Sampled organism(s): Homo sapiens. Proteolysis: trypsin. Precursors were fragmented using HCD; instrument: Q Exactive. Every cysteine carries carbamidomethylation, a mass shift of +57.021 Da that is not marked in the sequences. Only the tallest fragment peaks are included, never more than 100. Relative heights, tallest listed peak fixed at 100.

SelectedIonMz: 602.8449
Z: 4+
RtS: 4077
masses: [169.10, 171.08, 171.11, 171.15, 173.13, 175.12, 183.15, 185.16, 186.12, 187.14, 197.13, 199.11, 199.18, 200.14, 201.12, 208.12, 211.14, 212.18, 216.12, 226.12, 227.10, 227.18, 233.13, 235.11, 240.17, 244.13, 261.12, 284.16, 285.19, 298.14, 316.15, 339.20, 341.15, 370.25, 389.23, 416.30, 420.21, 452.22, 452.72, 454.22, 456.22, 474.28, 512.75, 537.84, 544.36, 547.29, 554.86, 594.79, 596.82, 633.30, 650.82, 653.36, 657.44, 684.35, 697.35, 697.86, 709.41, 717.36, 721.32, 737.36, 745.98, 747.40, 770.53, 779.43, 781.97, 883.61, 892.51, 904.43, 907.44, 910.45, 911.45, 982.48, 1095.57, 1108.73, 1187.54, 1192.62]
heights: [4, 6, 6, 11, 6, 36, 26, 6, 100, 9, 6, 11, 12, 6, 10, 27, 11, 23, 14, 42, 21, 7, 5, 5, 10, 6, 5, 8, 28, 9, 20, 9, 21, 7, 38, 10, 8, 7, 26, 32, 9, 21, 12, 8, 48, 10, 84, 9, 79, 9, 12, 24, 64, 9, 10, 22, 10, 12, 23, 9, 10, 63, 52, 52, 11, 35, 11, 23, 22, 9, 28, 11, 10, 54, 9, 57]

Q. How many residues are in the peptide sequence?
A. Residues: 20.

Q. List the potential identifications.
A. YPEDKITPENLPQILLQLKR (99%)

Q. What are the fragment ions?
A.
175.12 y1
200.14 y3-NH3 2+
233.13 a2
261.12 b2
339.20 int. LPQ
341.15 int. PEN
370.25 y9 3+
416.30 y3
544.36 y4
554.86 y9 2+
633.30 b5
650.82 b11 2+
657.44 y5
770.53 y6
883.61 y7
1108.73 y9
1187.54 b10

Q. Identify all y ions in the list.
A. y1, y3, y4, y5, y6, y7 and y9.

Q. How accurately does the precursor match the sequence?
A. By calculation the m/z is 602.8442, which means an error of +1.2 ppm.

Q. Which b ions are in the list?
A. b2, b5, b10 and b11.

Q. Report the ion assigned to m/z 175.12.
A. m/z 175.12 corresponds to y1, i.e. the last residue (R), charge 1+.